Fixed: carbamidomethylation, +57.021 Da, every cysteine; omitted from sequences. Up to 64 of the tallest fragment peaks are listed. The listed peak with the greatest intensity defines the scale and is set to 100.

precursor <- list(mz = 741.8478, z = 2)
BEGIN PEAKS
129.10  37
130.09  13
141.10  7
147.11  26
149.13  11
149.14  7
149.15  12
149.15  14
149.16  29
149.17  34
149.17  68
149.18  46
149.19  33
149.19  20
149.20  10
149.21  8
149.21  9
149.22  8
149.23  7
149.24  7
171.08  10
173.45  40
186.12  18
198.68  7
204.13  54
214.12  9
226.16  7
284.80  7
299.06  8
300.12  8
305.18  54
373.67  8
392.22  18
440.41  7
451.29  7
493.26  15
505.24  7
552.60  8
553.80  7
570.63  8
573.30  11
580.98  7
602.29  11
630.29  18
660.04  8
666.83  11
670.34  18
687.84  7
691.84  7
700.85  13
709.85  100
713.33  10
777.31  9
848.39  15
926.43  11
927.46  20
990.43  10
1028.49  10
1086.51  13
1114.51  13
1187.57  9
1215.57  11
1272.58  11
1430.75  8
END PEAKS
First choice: SADRAEM(+15.99)VNTSTGK [0.99]
Chemical formula: C57H99N19O25S
Theoretical neutral mass: 1481.6780 Da
Precursor mass error: +2.0 ppm
Backbone bonds with an ion: 6 of 13
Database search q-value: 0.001
Protein: Fusobacterium outer membrane protein family (HMPREF0397_1154, D5RD69)
Precursor neutral mass: 1481.681 Da
Identified fragments:
BEGIN PEAKS
129.10  37 y1-H2O
130.09  13 y1-NH3
141.10  7 none
147.11  26 y1
149.13  11 none
149.14  7 none
149.15  12 none
149.15  14 none
149.16  29 none
149.17  34 none
149.17  68 none
149.18  46 none
149.19  33 none
149.19  20 none
149.20  10 none
149.21  8 none
149.21  9 none
149.22  8 none
149.23  7 none
149.24  7 none
171.08  10 none
173.45  40 none
186.12  18 y2-H2O
198.68  7 none
204.13  54 y2
214.12  9 none
226.16  7 none
284.80  7 none
299.06  8 none
300.12  8 none
305.18  54 y3
373.67  8 none
392.22  18 y4
440.41  7 none
451.29  7 none
493.26  15 y5
505.24  7 none
552.60  8 none
553.80  7 none
570.63  8 none
573.30  11 none
580.98  7 none
602.29  11 a6
630.29  18 b6
660.04  8 none
666.83  11 none
670.34  18 none
687.84  7 none
691.84  7 none
700.85  13 none
709.85  100 prec-CH4SO²⁺
713.33  10 b7-CH4SO
777.31  9 none
848.39  15 none
926.43  11 b9-CH4SO
927.46  20 none
990.43  10 b9
1028.49  10 none
1086.51  13 none
1114.51  13 b11-CH4SO
1187.57  9 none
1215.57  11 b12-CH4SO
1272.58  11 b13-CH4SO
1430.75  8 none
END PEAKS

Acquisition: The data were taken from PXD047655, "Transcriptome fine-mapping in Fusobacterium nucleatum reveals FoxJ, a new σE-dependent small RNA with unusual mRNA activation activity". The specimen is from Fusobacterium nucleatum subsp. nucleatum ATCC 23726. Conditions of this sample: strain: ATCC 23726; material: cells; genome: NZ_CP028109.1. Proteins were proteolysed with trypsin. Data were collected with HCD fragmentation on Orbitrap Fusion.